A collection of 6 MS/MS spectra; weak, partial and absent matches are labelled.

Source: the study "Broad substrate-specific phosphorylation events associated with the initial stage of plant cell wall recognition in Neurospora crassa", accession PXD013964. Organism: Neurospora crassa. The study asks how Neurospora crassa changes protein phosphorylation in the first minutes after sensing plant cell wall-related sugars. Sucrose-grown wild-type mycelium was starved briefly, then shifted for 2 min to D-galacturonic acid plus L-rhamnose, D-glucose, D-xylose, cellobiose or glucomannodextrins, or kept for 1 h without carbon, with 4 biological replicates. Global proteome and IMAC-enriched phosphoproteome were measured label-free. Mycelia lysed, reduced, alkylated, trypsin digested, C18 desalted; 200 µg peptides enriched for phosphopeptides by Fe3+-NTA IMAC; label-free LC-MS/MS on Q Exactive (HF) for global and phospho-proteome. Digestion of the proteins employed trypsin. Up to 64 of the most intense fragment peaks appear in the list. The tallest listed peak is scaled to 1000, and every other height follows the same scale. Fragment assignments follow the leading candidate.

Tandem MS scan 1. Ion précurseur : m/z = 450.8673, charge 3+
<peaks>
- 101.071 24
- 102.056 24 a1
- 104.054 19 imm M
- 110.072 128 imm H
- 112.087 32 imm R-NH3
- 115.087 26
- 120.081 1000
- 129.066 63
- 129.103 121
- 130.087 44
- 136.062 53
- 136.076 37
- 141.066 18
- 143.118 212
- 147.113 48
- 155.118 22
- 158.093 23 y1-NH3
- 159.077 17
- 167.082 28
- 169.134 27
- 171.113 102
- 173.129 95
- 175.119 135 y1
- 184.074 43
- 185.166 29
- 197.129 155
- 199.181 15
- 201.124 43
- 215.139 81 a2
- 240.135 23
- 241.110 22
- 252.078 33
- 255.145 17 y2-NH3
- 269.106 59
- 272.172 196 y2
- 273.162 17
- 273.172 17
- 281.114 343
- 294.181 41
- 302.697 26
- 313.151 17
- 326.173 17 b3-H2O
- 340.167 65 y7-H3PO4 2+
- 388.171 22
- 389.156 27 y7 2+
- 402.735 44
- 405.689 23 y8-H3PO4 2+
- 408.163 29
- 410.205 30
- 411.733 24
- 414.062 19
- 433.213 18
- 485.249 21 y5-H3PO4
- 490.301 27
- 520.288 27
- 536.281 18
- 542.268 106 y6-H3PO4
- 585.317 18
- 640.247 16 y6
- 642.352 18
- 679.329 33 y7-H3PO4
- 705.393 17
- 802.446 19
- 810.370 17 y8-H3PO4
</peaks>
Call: EITVMHGSGS[Phospho]PR (65%) / EITVMHGS[Phospho]GSPR (35%)
Protein match: Potassium transport protein (trk, Q3Y3Z0)
Position in protein: 160-171

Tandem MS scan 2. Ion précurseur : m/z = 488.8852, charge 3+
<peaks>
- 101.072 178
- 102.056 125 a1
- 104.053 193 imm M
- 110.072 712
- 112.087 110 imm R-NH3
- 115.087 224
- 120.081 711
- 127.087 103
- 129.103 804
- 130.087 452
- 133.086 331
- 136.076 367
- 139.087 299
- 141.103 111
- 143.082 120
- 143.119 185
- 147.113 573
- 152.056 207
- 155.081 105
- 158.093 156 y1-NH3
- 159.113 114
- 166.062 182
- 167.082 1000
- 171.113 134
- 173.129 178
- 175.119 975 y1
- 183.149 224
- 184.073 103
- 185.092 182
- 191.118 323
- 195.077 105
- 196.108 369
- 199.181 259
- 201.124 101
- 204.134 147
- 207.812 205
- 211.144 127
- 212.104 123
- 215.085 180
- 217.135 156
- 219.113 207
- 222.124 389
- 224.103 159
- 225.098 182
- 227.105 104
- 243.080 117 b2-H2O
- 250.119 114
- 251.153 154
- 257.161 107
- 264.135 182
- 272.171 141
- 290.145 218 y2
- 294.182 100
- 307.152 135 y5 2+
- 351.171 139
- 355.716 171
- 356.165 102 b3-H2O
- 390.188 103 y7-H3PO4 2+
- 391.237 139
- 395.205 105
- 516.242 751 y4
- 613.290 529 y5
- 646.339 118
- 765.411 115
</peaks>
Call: EMLLTS[Phospho]PPPEDR (85%) / EMLLT[Phospho]SPPPEDR (5%)
Monoisotopic mass: 1463.6367 Da
Intensity explained: 22%
Protein match: E3 ubiquitin-protein ligase TOM1-like (B11B22.010, Q9P4Z1)
Position in protein: 3640-3651

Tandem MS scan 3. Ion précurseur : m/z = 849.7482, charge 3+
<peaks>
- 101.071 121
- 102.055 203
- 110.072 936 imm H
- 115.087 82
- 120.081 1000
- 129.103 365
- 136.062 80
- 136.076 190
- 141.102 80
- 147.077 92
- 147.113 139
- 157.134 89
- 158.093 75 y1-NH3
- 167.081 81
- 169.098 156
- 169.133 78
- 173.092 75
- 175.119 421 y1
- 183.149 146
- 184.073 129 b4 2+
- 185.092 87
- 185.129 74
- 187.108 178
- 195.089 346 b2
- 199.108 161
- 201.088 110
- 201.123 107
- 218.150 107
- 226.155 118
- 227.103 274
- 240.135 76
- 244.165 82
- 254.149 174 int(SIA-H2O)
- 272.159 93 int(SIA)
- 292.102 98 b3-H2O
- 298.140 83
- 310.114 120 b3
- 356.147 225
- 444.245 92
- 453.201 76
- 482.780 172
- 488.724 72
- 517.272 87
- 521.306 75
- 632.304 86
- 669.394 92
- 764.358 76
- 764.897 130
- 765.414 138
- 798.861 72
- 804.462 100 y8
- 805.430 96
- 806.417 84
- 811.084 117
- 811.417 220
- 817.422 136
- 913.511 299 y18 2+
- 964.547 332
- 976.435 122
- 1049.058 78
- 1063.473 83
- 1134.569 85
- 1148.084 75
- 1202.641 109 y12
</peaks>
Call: HGDGSTS[Phospho]PSIAVRPSVDTTTAALAR (55%) / HGDGS[Phospho]TSPSIAVRPSVDTTTAALAR (25%) / HGDGST[Phospho]SPSIAVRPSVDTTTAALAR (10%)
Protein match: 1-phosphatidylinositol-3-phosphate 5-kinase (NCU02083, Q7SEY1)
Position in protein: 301-325

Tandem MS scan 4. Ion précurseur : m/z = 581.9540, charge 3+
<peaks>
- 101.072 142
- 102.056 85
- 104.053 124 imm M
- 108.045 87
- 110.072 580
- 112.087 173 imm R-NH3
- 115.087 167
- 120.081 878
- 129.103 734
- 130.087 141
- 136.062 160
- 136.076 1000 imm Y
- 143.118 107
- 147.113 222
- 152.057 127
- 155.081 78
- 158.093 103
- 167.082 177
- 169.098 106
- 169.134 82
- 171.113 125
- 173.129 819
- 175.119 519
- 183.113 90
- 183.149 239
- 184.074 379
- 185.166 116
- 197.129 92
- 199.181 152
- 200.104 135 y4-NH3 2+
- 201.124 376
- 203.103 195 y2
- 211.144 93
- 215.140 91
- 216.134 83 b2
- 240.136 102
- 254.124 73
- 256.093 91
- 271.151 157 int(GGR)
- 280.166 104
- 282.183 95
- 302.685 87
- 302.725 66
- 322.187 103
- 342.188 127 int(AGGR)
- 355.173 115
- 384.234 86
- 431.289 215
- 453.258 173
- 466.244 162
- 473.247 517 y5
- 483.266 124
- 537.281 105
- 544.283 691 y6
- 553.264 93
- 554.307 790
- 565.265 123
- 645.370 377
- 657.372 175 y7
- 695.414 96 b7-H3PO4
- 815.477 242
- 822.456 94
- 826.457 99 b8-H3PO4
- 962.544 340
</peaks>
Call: SKS[Phospho]PSLLMYLAGGRPS (50%) / SKSPS[Phospho]LLMYLAGGRPS (25%) / SKSPSLLMY[Phospho]LAGGRPS (5%) / S[Phospho]KSPSLLMYLAGGRPS (5%)
Protein match: Uncharacterized protein (NCU02972, Q1K949)
Position in protein: 748-763

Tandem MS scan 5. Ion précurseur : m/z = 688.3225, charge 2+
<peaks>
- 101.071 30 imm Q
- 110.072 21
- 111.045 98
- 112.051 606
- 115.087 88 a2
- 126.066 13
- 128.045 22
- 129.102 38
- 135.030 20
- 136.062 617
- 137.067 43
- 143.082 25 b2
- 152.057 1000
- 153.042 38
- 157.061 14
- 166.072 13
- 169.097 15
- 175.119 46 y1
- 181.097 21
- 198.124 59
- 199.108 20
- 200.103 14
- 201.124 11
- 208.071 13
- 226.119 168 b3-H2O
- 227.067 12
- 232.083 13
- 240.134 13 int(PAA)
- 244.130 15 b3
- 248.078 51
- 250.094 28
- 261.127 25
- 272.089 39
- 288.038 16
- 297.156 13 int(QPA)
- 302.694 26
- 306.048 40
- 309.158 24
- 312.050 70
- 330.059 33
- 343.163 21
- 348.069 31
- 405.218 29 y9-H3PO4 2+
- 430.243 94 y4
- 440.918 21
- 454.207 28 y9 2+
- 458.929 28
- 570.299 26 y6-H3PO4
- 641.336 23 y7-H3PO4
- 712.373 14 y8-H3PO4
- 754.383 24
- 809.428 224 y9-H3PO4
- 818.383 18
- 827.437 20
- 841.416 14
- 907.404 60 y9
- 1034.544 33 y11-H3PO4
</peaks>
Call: AATPQPAAAS[Phospho]PASR (99%)
Monoisotopic mass: 1374.6293 Da
Intensity explained: 22%
Protein match: Ser/Thr protein phosphatase (NCU09861, V5IL20)
Position in protein: 486-499

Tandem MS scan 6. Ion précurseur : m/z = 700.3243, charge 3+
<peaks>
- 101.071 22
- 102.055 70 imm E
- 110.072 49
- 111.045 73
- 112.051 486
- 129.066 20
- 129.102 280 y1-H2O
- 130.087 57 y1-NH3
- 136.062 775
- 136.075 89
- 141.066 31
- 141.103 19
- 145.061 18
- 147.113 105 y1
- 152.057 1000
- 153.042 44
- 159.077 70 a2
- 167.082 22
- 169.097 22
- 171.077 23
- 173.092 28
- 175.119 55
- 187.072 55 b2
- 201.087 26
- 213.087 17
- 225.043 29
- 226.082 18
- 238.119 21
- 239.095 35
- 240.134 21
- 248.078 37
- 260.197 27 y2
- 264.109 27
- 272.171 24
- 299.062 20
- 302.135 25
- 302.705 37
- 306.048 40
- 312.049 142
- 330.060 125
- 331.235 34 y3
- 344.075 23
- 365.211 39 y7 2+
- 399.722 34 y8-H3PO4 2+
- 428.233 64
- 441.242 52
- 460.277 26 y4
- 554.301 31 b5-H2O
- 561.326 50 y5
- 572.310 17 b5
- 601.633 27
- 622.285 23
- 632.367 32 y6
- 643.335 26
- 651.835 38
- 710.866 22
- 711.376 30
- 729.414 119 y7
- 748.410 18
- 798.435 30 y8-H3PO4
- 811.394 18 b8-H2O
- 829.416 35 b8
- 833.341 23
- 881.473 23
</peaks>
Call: GEKKEEGAEGSTS[Phospho]PATEALK (90%)
Monoisotopic mass: 2097.9467 Da
Intensity explained: 23%
Protein match: Grp1p (NCU07735, Q7S8Q6)
Position in protein: 172-191